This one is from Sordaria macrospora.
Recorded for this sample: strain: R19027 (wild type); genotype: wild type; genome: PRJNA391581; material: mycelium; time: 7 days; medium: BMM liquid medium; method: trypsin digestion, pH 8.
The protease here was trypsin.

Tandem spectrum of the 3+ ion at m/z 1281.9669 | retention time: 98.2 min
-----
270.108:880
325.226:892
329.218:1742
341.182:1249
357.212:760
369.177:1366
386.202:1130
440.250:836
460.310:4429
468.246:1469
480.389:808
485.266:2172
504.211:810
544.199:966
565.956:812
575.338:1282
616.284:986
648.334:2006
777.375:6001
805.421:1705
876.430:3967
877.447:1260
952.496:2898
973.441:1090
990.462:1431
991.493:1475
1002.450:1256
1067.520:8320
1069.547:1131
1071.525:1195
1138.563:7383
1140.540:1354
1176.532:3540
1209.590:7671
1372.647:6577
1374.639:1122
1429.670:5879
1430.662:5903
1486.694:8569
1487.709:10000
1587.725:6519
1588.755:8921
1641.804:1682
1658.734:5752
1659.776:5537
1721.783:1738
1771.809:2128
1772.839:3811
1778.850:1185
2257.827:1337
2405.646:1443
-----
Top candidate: VTGVQYEVNGESQTLDGPVVLATGGYAADFTEDSLLK (0.90)
Monoisotopic mass: 3842.8738 Da; Precursor error: +1.3 ppm; Bond coverage: 18 of 36; Stretches of unproven order: V1-V4, G10-E11, S12-A22, T31-E32, S34-K37
Assignments:
-----
270.108:880 internal-DGP
325.226:892 ?
329.218:1742 a4
341.182:1249 ?
357.212:760 b4
369.177:1366 internal-DGPV
386.202:1130 internal-TGVQ
440.250:836 ?
460.310:4429 y4
468.246:1469 b5-NH3
480.389:808 ?
485.266:2172 b5
504.211:810 ?
544.199:966 ?
565.956:812 ?
575.338:1282 y5
616.284:986 ?
648.334:2006 b6
777.375:6001 b7
805.421:1705 y7
876.430:3967 b8
877.447:1260 y17-H2O++
952.496:2898 y8
973.441:1090 b9-NH3
990.462:1431 b9
991.493:1475 ?
1002.450:1256 ?
1067.520:8320 y9
1069.547:1131 ?
1071.525:1195 ?
1138.563:7383 y10
1140.540:1354 ?
1176.532:3540 b11
1209.590:7671 y11
1372.647:6577 y12
1374.639:1122 b13-NH3
1429.670:5879 y13
1430.662:5903 y13 isotope
1486.694:8569 y14
1487.709:10000 y14 isotope
1587.725:6519 y15
1588.755:8921 b15-NH3
1641.804:1682 ?
1658.734:5752 ?
1659.776:5537 ?
1721.783:1738 ?
1771.809:2128 ?
1772.839:3811 ?
1778.850:1185 ?
2257.827:1337 ?
2405.646:1443 ?
-----